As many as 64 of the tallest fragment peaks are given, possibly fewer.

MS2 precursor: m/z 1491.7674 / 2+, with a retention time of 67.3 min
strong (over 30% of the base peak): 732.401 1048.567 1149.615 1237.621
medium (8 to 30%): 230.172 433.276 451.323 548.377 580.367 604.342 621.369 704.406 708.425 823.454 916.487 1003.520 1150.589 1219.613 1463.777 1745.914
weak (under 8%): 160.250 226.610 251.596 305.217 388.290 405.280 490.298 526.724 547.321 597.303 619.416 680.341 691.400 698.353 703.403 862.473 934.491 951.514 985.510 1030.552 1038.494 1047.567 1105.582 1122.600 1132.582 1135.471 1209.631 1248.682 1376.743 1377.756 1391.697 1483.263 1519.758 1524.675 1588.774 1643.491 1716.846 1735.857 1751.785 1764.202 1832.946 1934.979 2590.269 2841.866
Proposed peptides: {"(+304.21)-QGGGQPSSFSPGQSQVTPQDQEK(+304.21)": "99%"}
Theoretical neutral mass: 2981.4976 Da
Precursor error: +7.6 ppm
Matched intensity: 82%
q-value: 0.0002
Protein: Cleavage stimulation factor subunit 2 tau variant (Cstf2t, Q8C7E9)
Position in protein: 570-592
Organism: Mus musculus
Observed mass: 2981.520 Da
Order not shown by the fragments: P6-S7, P11-G12
Peak identities: 1048.567 y6, 732.401 b5, 1237.621 b10, 1149.615 y7, 708.425 y3, 451.323 y1, 433.276 b1, 704.406 a5, 823.454 y4, 1745.914 y13, 1150.589 b9, 916.487 b7, 1463.777 y10, 1003.520 b8, 580.367 y2, 604.342 b4, 1219.613 b10-H2O, 305.217 cleaved tag, 985.510 b8-H2O, 490.298 b2, 1248.682 y8, 691.400 y3-NH3, 1132.582 b9-H2O, 1030.552 y6-H2O, 1519.758 b13, 1122.600 a9, 951.514 y5, 1832.946 y14, 547.321 b3, 1934.979 b17, 1209.631 a10, 1483.263 parent-NH3++, 1377.756 y9 isotope, 934.491 y5-NH3, 597.303 int PGQSQV, 1391.697 b12, 405.280 a1, 1716.846 b15-H2O, 1588.774 b14-H2O, 1376.743 y9

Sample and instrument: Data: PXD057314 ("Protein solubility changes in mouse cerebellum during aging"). Taxon: Mus musculus. The study examines how protein solubility in mouse cerebellum changes with age, profiling soluble and insoluble (insolubilome) tissue fractions. Samples were pooled in one 18-plex TMT set, and each run is one basic pH reverse phase fraction of that pooled mix. The sample: run type: fraction series; material: cerebellum; fraction: 54. Protease for the digest: trypsin. For these measurements the instrument was Orbitrap Exploris 480 and fragmentation was done by HCD.